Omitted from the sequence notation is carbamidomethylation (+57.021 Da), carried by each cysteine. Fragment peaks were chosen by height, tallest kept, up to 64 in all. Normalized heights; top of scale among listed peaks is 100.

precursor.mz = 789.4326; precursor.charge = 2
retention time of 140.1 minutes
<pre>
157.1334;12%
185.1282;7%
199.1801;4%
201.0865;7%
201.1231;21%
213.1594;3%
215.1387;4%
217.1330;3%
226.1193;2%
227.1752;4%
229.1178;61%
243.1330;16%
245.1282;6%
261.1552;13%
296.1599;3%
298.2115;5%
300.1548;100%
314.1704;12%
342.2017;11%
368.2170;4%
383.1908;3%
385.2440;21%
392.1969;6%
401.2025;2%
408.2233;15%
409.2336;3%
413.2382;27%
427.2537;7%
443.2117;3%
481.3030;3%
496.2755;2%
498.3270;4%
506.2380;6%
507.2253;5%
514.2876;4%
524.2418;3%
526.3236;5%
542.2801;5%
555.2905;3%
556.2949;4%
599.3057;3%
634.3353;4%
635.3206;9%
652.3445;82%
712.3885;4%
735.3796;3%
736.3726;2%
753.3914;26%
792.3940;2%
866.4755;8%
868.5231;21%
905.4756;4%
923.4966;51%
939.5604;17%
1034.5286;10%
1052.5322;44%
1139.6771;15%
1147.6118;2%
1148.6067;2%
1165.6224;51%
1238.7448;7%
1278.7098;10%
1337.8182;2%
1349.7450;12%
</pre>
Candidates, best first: {"VEAILEGLTPFFNK": "very strong"}
Cleavages seen: 11 of 13
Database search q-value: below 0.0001
From protein: Nitrogen regulatory protein P-II (aq_862, O67025)
Protein's organism: Aquifex aeolicus
Fragment ions: {"y2": 261.16, "y3": 408.22, "y4": 555.29, "y5": 652.34, "y6": 753.39, "y7": 866.48, "y8": 923.50, "y9": 1052.53, "y10": 1165.62, "y11": 1278.71, "y12": 1349.75, "b2": 229.12, "b3": 300.15, "b4": 413.24, "b5": 526.32, "b7": 712.39, "y5-NH3": 635.32, "y6-H2O": 735.38, "y9-H2O": 1034.53, "y10-H2O": 1147.61, "y10-NH3": 1148.61, "a2": 201.12, "a4": 385.24, "a5": 498.33, "int AI-CO": 157.13, "int AI": 185.13, "int IL-CO": 199.18, "int EA": 201.09, "int LT": 215.14, "int PF-CO": 217.13, "int IL": 227.18, "int LE": 243.13, "int PF": 245.13, "int EAI-H2O": 296.16, "int AIL": 298.21, "int EAI": 314.17, "int PFF": 392.20, "int EGLT": 401.20, "int EAIL": 427.25, "int PFFN": 506.24}

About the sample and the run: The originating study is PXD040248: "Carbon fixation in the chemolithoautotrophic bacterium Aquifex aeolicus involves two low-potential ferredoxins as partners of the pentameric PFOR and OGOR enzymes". Sample from Aquifex aeolicus. Sample conditions: strain: VF5; material: cells; medium: SME mineral medium with thiosulfate under H2/CO2; time: late exponential phase; extract: total protein extract (5% SDS), S-Trap digestion. Peptides were produced with trypsin as the protease. Tandem mass spectra were obtained on Q Exactive by means of HCD fragmentation.